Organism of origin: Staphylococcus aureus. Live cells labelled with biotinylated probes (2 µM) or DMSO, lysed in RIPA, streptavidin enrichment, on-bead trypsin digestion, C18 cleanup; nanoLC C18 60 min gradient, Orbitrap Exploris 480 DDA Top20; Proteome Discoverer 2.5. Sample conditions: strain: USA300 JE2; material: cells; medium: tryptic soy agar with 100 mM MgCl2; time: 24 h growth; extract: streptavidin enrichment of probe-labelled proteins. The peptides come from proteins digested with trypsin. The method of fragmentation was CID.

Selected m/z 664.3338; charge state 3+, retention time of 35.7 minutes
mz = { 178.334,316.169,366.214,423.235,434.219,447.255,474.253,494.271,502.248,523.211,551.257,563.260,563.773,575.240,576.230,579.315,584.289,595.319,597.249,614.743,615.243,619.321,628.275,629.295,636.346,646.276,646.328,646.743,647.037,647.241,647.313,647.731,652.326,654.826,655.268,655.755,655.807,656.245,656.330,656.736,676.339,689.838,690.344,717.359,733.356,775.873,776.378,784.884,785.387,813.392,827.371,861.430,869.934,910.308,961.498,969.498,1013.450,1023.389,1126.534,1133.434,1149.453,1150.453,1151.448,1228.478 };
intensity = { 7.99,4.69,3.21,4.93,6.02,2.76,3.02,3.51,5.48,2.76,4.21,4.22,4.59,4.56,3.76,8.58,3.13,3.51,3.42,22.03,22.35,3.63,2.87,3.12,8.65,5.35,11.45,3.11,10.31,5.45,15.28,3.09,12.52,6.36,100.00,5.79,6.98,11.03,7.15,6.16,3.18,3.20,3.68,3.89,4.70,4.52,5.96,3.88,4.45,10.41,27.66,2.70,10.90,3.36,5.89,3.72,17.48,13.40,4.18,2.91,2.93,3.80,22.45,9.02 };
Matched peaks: 366.214 -> y3 +IPH; 423.235 -> y4 +G; 494.271 -> y5 +A; 595.319 -> y6 +T; 584.289 -> b10++; 784.884 -> b15++; 813.392 -> b16++ +G; 869.934 -> b17++ +I; 689.838 -> b13-H2O++; 775.873 -> b15-H2O++; 690.344 -> b13-H2O++ isotope; 776.378 -> b15-H2O++ isotope; 785.387 -> b15++ isotope
Proposed peptide: EHFPEVEVISGTATAGIPH (0.45); else other (0.55)
Observed mass: 1989.980 Da